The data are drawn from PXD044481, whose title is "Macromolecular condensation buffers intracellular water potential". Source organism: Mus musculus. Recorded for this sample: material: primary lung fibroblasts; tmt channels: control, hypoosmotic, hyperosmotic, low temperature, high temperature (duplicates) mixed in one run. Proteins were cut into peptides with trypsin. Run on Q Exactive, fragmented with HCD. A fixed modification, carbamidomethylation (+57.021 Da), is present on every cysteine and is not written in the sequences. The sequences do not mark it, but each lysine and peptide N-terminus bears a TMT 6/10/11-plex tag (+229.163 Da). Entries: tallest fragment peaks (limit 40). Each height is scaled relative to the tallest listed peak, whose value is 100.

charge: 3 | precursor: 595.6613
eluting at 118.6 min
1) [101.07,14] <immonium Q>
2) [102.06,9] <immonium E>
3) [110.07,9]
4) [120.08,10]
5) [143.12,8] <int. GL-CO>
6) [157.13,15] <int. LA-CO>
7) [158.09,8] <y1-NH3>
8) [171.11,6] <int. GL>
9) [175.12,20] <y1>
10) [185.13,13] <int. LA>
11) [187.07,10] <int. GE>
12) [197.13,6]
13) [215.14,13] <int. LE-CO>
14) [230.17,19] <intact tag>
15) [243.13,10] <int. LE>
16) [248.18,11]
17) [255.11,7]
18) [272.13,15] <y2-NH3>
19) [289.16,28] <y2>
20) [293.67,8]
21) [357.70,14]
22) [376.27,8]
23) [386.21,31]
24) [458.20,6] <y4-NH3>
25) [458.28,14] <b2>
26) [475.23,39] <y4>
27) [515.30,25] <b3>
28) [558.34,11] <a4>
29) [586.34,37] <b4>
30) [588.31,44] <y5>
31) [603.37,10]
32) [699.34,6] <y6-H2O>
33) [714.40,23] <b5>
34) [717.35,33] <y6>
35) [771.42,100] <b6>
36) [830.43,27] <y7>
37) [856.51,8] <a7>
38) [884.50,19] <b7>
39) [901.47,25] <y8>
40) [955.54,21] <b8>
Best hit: LDGAQGLALEIGENR
Probability correct: 0.99
PTMs: only the fixed ones
Formula: C73[13C]4H130N21[15N]O26
Share of listed intensity explained: 85%
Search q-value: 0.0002
Order not fixed by the main ion series: L1-D2, G12-E13